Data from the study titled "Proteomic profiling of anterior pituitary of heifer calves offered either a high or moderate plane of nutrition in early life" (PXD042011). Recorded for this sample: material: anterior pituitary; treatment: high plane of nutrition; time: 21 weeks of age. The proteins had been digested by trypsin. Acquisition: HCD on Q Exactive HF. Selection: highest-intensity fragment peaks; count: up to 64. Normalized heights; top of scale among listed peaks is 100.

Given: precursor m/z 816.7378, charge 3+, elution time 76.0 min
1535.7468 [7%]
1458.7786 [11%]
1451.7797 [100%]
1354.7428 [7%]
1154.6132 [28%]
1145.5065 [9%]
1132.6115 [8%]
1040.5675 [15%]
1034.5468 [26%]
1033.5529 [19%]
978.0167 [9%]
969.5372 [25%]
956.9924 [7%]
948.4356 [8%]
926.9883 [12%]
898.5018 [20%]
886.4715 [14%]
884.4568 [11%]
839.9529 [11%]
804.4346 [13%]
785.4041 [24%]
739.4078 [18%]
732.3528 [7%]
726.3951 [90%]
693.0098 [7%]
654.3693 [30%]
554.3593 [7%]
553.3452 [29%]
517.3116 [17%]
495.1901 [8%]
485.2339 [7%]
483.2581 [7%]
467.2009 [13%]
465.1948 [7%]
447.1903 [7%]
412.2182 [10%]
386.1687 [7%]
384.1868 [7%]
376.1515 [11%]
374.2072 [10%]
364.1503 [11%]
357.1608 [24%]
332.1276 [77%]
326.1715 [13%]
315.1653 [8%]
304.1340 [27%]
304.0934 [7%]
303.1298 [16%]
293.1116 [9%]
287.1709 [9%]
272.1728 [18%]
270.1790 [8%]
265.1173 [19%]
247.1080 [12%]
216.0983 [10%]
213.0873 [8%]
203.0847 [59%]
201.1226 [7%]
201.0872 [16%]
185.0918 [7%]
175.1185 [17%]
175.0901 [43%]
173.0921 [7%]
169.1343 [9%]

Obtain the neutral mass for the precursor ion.
2447.192 Da; that is (m/z − 1.00728) times 3.

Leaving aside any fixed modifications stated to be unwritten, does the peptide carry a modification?
Modifications to report: none.

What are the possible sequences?
* MAEYTSSAGVPSLNAALMHTLQR | confident

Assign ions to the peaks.
173.0921 (AE-CO internal), 175.0901 (a2), 175.1185 (y1), 185.0918 (PS internal), 201.0872 (AE internal), 201.1226 (SL internal), 203.0847 (b2), 216.0983 (SAG internal), 247.1080 (YT-H2O internal), 265.1173 (YT internal), 293.1116 (EY internal), 303.1298 (SSAG internal), 304.1340 (a3), 315.1653 (SLN internal), 332.1276 (b3), 364.1503 (AEY internal), 412.2182 (PSLN internal), 465.1948 (AEYT internal), 483.2581 (PSLNA internal), 495.1901 (b4), 517.3116 (y4), 654.3693 (y5), 726.3951 (y13++), 785.4041 (y6), 804.4346 (y15++), 839.9529 (y16++), 898.5018 (y7), 926.9883 (y18++), 969.5372 (y8), 1040.5675 (y9), 1154.6132 (y10), 1354.7428 (y12), 1451.7797 (y13)

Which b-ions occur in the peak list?
b2, b3 and b4.